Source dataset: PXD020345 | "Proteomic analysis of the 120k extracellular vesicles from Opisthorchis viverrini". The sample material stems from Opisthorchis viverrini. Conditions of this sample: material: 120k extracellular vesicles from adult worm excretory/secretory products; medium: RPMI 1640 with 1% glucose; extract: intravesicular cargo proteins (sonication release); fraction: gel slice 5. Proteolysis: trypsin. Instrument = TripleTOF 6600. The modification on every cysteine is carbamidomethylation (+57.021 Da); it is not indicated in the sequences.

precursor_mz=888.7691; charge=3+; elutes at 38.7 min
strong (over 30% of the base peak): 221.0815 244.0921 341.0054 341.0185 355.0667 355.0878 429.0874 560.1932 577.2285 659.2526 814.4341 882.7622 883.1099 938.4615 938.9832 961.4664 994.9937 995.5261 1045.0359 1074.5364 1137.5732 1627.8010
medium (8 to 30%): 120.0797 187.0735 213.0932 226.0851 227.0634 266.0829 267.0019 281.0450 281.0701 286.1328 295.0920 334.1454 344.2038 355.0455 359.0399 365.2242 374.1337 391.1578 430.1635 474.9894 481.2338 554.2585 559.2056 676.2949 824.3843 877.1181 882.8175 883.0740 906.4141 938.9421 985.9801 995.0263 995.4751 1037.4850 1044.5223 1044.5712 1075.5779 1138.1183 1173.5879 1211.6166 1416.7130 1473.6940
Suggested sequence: QDFGEVLTFPDIEVLHTSMTWAK, 0.90
Formula: C122H182N28O37S
Calculated mass: 2663.2941 Da
Error: -3.3 ppm
Explained intensity: 49%
Bond coverage: 10 of 22
Fragment matches:
y(14): 1627.80
y(16)²⁺: 938.46
p-NH3³⁺: 883.11
b(5)-NH3: 560.19
y(8): 961.47
y(14)²⁺: 814.43
y(9): 1074.54
p-H2O³⁺: 882.76
y(18)²⁺ M+1: 1045.04
b(6)-NH3: 659.25
b(5): 577.23
y(20)²⁺: 1137.57
b(2): 244.09
y(7): 824.38
internal GE: 187.07
y(18)²⁺: 1044.52
imm F: 120.08
b(2)-NH3: 227.06
b(3)-NH3: 374.13
b(6): 676.29
y(10): 1173.59
b(5)-H2O: 559.21
b(3): 391.16
b(2)-H2O: 226.09
y(8)²⁺: 481.23
y(17)²⁺: 995.03
b(4)-H2O: 430.16
y(17)-H2O²⁺: 985.98
b(9): 1037.49
b(13)-H2O: 1473.69